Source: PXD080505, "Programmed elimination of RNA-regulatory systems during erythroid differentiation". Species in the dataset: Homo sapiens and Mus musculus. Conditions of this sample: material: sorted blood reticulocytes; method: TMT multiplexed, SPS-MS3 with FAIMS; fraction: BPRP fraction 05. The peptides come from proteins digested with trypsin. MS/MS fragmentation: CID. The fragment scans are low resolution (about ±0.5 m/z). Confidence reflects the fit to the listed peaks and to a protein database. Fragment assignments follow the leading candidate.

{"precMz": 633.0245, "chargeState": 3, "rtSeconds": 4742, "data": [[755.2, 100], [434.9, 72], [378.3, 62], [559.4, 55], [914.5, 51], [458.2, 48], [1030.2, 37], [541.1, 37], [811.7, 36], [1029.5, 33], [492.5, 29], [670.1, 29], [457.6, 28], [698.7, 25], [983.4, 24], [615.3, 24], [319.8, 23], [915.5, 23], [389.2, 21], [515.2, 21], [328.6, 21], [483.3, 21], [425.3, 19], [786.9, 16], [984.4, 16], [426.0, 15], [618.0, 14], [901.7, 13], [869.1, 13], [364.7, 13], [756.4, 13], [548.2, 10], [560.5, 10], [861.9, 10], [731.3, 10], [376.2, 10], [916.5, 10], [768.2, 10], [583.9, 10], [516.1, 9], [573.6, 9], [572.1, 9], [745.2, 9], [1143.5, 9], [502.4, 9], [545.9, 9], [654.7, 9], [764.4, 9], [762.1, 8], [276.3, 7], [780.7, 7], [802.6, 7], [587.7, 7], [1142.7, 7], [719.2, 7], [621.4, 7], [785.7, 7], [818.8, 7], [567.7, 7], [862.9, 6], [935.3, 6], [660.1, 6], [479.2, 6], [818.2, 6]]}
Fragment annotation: 276.3 (y2), 378.3 (b6 2+), 389.2 (y3), 434.9 (b7 2+), 458.2 (y8 2+), 483.3 (b8-H2O 2+), 492.5 (b8 2+), 502.4 (y4), 515.2 (y9 2+), 541.1 (b9 2+), 559.4 (b4), 560.5 (b4 M+1), 572.1 (y10 2+), 615.3 (y5), 621.4 (y11 2+), 670.1 (y12 2+), 698.7 (b12 2+), 755.2 (b6 or b13 2+), 802.6 (b14-H2O 2+), 811.7 (b14 2+), 861.9 (b15 2+), 914.5 (y8), 915.5 (y8 M+1), 983.4 (b8), 984.4 (b8 M+1), 1029.5 (y9), 1142.7 (y10)
Rank 1: [TMT6plex]-GNASPVLDPSDLILTR, firm, 99%
Modifications: a TMT 6/10/11-plex tag on the N-terminus; Chemical formula: C80[13C]4H142N21[15N]O27; Calculated monoisotopic mass: 1896.0519 Da; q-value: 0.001; Precursor neutral mass: 1896.052 Da